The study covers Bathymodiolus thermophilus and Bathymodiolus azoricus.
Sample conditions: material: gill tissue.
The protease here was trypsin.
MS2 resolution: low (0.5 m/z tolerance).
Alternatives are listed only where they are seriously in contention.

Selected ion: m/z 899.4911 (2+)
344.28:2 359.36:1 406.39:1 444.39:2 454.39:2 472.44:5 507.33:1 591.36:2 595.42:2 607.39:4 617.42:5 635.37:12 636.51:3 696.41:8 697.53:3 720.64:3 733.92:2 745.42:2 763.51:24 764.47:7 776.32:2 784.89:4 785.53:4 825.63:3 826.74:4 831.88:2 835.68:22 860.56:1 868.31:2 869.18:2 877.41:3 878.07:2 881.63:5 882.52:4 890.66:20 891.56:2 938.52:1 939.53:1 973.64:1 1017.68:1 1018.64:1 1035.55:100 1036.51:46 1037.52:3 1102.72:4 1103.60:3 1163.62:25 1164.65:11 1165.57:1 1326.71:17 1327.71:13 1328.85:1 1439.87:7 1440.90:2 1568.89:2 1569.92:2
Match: KTEIYKPLETYTVGR (0.99)
Modifications: none
Molecular formula: C82H132N20O25
Calculated mass: 1796.9672 Da
Precursor error: +0.2 ppm
Backbone bonds with an ion: 9 of 14
Protein match: AprA (aprA, A8JZM3)
Protein positions: 476-490
Precursor neutral mass: 1796.968 Da
Annotation:
- 472.44: b4
- 607.39: a5
- 617.42: b5-H2O
- 635.37: b5
- 636.51: b5 M+1
- 696.41: y6
- 697.53: y6 M+1
- 720.64: y12^2+
- 745.42: b6-H2O
- 763.51: b6
- 764.47: b6 M+1
- 784.89: y13^2+
- 835.68: y14^2+
- 860.56: b7
- 890.66: parent-H2O^2+
- 973.64: b8
- 1035.55: y9
- 1036.51: y9 M+1
- 1102.72: b9
- 1103.60: b9 M+1
- 1163.62: y10
- 1164.65: y10 M+1
- 1326.71: y11
- 1327.71: y11 M+1
- 1439.87: y12
- 1440.90: y12 M+1
- 1568.89: y13
- 1569.92: y13 M+1